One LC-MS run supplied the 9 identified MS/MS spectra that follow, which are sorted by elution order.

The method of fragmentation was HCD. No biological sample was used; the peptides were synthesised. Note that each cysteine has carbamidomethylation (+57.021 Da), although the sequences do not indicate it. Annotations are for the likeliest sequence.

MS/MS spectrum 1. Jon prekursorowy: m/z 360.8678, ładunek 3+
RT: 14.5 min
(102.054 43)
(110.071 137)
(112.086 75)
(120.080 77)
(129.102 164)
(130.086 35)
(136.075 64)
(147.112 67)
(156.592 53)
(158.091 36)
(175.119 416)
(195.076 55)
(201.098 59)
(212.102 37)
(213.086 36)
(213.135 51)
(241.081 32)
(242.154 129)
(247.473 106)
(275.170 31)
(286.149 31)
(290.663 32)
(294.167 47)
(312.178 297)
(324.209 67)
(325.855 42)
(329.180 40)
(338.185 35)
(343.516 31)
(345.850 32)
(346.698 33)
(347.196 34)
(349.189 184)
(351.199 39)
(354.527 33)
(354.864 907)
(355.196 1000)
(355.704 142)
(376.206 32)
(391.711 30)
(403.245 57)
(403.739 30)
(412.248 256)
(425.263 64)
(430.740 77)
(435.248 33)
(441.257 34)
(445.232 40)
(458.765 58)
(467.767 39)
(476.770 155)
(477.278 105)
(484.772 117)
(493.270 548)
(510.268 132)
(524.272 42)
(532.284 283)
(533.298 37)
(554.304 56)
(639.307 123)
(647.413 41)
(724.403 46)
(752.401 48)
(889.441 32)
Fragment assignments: y(1) 175.119 | y(2) 312.178 | y(2) 2+ 156.592 | y(3) 425.263 | y(3) 2+ 213.135 | y(4) 554.304 | y(5) 2+ 355.704 | y(6) 2+ 412.248 | y(6) 3+ 275.170 | y(7) 2+ 476.770 | y(1)-NH3 158.091 | y(2)-H2O 294.167 | y(5)-H2O 2+ 346.698 | y(5)-NH3 2+ 347.196 | y(6)-H2O 2+ 403.245 | y(6)-NH3 2+ 403.739 | y(7)-H2O 2+ 467.767 | b(2)-NH3 241.081 | b(4)-NH3 510.268 | b(5)-NH3 639.307 | b(6)-H2O 2+ 376.206 | b(7)-NH3 2+ 445.232 | p-H2O 3+ 354.864 | p-NH3 3+ 355.196 | internal RE 286.149 | E immonium 102.054 | H immonium 110.071 | R-NH3 immonium 112.086
Ranking:
1) QELRELHR (0.99)
Calculated mass: 1079.5836 Da

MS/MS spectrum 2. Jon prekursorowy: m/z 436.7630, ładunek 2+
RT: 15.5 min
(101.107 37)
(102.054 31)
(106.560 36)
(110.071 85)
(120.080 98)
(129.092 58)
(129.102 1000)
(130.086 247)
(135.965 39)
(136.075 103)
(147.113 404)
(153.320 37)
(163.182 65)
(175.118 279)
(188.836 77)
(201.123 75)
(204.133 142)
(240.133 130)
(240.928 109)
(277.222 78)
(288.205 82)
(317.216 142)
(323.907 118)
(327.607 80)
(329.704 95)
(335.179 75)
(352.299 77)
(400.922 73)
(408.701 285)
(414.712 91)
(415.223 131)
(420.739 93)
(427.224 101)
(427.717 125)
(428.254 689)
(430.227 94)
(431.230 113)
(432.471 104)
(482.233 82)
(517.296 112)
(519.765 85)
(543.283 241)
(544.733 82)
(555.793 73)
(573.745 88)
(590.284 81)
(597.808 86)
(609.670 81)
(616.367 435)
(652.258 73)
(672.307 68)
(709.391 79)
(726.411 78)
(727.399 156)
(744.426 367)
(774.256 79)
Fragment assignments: y(1) 147.113 | y(2) 204.133 | y(3) 317.216 | y(5) 517.296 | y(6) 616.367 | y(7) 744.426 | b(7) 726.411 | y(1)-H2O 129.102 | y(1)-NH3 130.086 | y(7)-NH3 727.399 | b(2)-NH3 240.133 | b(7)-NH3 709.391 | a(1) 101.107 | p-NH3 2+ 428.254 | E immonium 102.054
Ranking:
1) KQVAELGK (0.99)
Calculated mass: 871.5127 Da

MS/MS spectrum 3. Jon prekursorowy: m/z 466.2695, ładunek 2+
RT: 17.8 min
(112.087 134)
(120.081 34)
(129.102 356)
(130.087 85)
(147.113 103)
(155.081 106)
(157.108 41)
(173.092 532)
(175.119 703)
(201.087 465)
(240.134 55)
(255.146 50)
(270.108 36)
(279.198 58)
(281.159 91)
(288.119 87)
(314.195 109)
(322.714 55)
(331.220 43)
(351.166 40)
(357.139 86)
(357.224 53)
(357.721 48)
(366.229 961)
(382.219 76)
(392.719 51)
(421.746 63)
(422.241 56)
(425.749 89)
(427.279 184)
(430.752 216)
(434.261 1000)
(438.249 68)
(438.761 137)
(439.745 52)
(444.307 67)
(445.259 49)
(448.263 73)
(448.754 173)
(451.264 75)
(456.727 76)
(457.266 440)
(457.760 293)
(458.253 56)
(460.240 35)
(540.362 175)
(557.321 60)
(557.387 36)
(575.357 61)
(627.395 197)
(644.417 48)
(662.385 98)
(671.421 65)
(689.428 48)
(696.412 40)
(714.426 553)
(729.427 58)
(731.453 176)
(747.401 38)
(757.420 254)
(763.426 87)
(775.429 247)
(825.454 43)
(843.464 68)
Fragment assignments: y(1) 175.119 | y(2) 331.220 | y(3) 444.307 | y(4) 557.387 | y(4) 2+ 279.198 | y(5) 644.417 | y(5) 2+ 322.714 | y(6) 731.453 | y(6) 2+ 366.229 | y(7) 2+ 430.752 | b(2) 201.087 | b(3) 288.119 | b(7) 757.420 | y(1)-H2O 157.108 | y(2)-NH3 314.195 | y(3)-NH3 427.279 | y(4)-NH3 540.362 | y(5)-NH3 627.395 | y(6)-NH3 714.426 | y(6)-H2O 2+ 357.224 | y(7)-NH3 843.464 | y(7)-H2O 2+ 421.746 | y(7)-NH3 2+ 422.241 | b(3)-H2O 270.108 | b(4)-H2O 357.139 | a(2) 173.092 | a(7) 729.427 | p-H2O 2+ 457.266 | p-NH3 2+ 457.760 | R-NH3 immonium 112.087
Ranking:
1) AESSLLRR (0.99)
Calculated mass: 930.5247 Da

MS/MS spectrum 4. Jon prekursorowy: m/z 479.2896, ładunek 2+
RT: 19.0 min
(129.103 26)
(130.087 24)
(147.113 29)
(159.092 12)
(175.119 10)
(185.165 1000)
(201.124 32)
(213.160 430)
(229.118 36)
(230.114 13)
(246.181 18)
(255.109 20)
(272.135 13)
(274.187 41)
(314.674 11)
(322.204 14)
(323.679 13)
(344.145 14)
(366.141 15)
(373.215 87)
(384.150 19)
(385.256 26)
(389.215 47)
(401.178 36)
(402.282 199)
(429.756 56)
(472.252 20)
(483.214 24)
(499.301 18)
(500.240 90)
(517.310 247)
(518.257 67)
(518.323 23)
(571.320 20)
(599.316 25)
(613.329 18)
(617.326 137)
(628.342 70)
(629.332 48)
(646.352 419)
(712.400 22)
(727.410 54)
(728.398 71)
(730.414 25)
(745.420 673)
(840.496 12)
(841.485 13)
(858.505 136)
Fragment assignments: y(1) 147.113 | y(2) 246.181 | y(3) 402.282 | y(4) 517.310 | y(5) 646.352 | y(5) 2+ 323.679 | y(6) 745.420 | y(6) 2+ 373.215 | y(7) 858.505 | y(7) 2+ 429.756 | b(2) 213.160 | b(6) 712.400 | y(1)-H2O 129.103 | y(1)-NH3 130.087 | y(3)-NH3 385.256 | y(4)-H2O 499.301 | y(5)-H2O 628.342 | y(5)-NH3 629.332 | y(5)-H2O 2+ 314.674 | y(6)-H2O 727.410 | y(6)-NH3 728.398 | y(7)-H2O 840.496 | y(7)-NH3 841.485 | a(2) 185.165 | internal VE-CO 201.124 | internal VE 229.118 | internal DR 272.135 | internal VED 344.145 | internal EDR 401.178
Ranking:
1) VLVEDRVK (0.99)
Calculated mass: 956.5655 Da

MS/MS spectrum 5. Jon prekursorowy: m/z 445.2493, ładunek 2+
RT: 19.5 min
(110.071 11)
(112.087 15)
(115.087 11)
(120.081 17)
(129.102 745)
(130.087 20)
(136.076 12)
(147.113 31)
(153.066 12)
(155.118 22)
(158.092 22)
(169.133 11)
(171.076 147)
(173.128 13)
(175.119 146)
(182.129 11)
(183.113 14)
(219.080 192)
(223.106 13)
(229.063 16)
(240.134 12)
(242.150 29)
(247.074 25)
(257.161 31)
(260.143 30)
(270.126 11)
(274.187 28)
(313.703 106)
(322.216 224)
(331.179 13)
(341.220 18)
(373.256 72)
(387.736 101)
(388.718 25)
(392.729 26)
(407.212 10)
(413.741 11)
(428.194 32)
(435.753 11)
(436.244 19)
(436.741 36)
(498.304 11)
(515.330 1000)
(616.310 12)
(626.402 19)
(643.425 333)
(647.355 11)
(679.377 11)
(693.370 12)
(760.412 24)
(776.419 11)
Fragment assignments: y(1) 175.119 | y(2) 274.187 | y(3) 373.256 | y(5) 515.330 | y(6) 643.425 | y(6) 2+ 322.216 | y(7) 2+ 387.736 | b(2) 247.074 | b(6) 616.310 | y(1)-NH3 158.092 | y(2)-NH3 257.161 | y(5)-NH3 498.304 | y(6)-NH3 626.402 | y(6)-NH3 2+ 313.703 | b(2)-H2O 229.063 | b(4)-H2O 428.194 | a(2) 219.080 | p-H2O 2+ 436.244 | internal AAV 242.150 | internal MK 260.143 | internal MKA 331.179 | internal AAVV 341.220 | R-NH3 immonium 112.087
Ranking:
1) DMKAAVVR (0.99)
Calculated mass: 888.4851 Da

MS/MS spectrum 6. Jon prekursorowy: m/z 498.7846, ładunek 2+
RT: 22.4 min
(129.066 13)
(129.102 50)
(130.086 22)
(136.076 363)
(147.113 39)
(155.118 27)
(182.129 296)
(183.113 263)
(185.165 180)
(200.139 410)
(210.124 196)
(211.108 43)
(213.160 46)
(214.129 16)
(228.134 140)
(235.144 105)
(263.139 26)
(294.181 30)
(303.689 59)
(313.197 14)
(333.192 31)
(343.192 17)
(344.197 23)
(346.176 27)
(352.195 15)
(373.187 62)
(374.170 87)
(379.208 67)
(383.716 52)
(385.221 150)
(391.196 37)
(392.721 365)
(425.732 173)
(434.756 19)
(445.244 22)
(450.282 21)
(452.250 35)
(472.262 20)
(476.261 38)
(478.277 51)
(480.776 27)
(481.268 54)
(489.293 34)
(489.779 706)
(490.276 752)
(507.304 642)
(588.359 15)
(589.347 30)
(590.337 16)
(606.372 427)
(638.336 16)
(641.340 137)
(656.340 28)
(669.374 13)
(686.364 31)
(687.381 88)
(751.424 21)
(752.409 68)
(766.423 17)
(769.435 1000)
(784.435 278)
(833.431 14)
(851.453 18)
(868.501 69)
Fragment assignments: y(1) 147.113 | y(2) 294.181 | y(3) 450.282 | y(4) 507.304 | y(5) 606.372 | y(5) 2+ 303.689 | y(6) 769.435 | y(6) 2+ 385.221 | y(7) 868.501 | y(7) 2+ 434.756 | b(2) 228.134 | b(3) 391.196 | b(6) 2+ 352.195 | b(7) 2+ 425.732 | y(1)-H2O 129.102 | y(1)-NH3 130.086 | y(4)-H2O 489.293 | y(5)-NH3 589.347 | y(6)-NH3 752.409 | b(2)-H2O 210.124 | b(2)-NH3 211.108 | b(3)-H2O 373.187 | b(3)-NH3 374.170 | b(6)-NH3 686.364 | b(6)-H2O 2+ 343.192 | b(7)-NH3 833.431 | a(2) 200.139 | p-H2O 2+ 489.779 | internal GR 214.129 | internal VY-CO 235.144 | internal VY 263.139 | internal VGR 313.197 | internal YVGR 476.261 | Y immonium 136.076
Ranking:
1) QVYVGRFK (0.99)
Calculated mass: 995.5553 Da

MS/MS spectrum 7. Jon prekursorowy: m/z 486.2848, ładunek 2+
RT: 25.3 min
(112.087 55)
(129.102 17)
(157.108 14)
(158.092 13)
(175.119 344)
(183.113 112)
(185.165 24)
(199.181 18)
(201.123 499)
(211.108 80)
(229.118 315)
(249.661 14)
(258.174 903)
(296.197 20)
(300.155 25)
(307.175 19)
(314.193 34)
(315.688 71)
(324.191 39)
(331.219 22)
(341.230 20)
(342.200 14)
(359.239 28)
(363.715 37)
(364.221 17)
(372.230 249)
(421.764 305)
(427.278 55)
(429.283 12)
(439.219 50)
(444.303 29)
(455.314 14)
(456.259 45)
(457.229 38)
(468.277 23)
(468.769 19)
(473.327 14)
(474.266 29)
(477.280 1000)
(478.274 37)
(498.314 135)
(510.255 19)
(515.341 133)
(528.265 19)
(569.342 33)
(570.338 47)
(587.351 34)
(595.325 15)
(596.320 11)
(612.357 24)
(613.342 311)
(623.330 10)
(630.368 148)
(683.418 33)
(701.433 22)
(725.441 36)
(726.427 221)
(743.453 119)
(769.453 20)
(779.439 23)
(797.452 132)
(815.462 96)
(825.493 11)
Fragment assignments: y(1) 175.119 | y(2) 331.219 | y(3) 444.303 | y(4) 515.341 | y(4) 2+ 258.174 | y(5) 630.368 | y(5) 2+ 315.688 | y(6) 743.453 | y(6) 2+ 372.230 | y(7) 2+ 421.764 | b(2) 229.118 | b(3) 342.200 | b(4) 457.229 | b(5) 528.265 | b(7) 797.452 | y(1)-H2O 157.108 | y(1)-NH3 158.092 | y(2)-NH3 314.193 | y(3)-NH3 427.278 | y(4)-NH3 498.314 | y(4)-NH3 2+ 249.661 | y(5)-H2O 612.357 | y(5)-NH3 613.342 | y(5)-NH3 2+ 307.175 | y(6)-H2O 725.441 | y(6)-NH3 726.427 | y(6)-NH3 2+ 363.715 | y(7)-NH3 825.493 | b(2)-H2O 211.108 | b(3)-H2O 324.191 | b(4)-H2O 439.219 | b(5)-H2O 510.255 | b(7)-H2O 779.439 | a(2) 201.123 | a(7) 769.453 | p-H2O 2+ 477.280 | internal IDA 300.155 | internal ALR 341.230 | internal DALR 456.259 | R-NH3 immonium 112.087
Ranking:
1) EVIDALRR (0.99)
Calculated mass: 970.5560 Da

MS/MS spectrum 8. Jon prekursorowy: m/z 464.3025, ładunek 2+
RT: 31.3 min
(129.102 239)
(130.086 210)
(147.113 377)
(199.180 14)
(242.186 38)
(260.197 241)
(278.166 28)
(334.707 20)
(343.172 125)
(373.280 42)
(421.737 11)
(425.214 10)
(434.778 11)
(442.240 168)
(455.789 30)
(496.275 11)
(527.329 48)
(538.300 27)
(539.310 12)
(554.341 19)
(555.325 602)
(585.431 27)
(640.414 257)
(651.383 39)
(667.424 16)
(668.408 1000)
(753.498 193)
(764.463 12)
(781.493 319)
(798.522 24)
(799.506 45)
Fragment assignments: y(1) 147.113 | y(2) 260.197 | y(3) 373.280 | y(5) 585.431 | b(3) 343.172 | b(4) 442.240 | b(5) 555.325 | b(5) 2+ 278.166 | b(6) 668.408 | b(6) 2+ 334.707 | b(7) 781.493 | y(1)-H2O 129.102 | y(1)-NH3 130.086 | y(2)-H2O 242.186 | b(4)-NH3 425.214 | b(5)-NH3 538.300 | b(6)-NH3 651.383 | b(7)-NH3 764.463 | a(5) 527.329 | a(6) 640.414 | a(7) 753.498 | p-NH3 2+ 455.789
Ranking:
1) RADVLLLK (0.99)
Calculated mass: 926.5913 Da

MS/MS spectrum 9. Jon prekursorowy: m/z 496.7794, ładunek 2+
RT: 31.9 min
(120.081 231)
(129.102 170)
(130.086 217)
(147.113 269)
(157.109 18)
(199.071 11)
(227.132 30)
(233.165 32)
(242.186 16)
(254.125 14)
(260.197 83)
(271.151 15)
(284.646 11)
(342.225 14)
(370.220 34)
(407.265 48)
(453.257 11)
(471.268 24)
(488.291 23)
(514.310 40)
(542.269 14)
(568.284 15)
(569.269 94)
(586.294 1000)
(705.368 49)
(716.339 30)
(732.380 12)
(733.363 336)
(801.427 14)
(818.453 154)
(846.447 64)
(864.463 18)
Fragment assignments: y(1) 147.113 | y(2) 260.197 | y(3) 407.265 | b(2) 271.151 | b(3) 370.220 | b(4) 471.268 | b(5) 586.294 | b(6) 733.363 | b(7) 846.447 | y(1)-H2O 129.102 | y(1)-NH3 130.086 | y(2)-H2O 242.186 | b(2)-NH3 254.125 | b(4)-H2O 453.257 | b(4)-H2O 2+ 227.132 | b(5)-H2O 568.284 | b(5)-NH3 569.269 | b(5)-H2O 2+ 284.646 | b(6)-NH3 716.339 | a(3) 342.225 | a(6) 705.368 | a(7) 818.453 | F immonium 120.081
Ranking:
1) RNVTDFLK (0.99)
Calculated mass: 991.5451 Da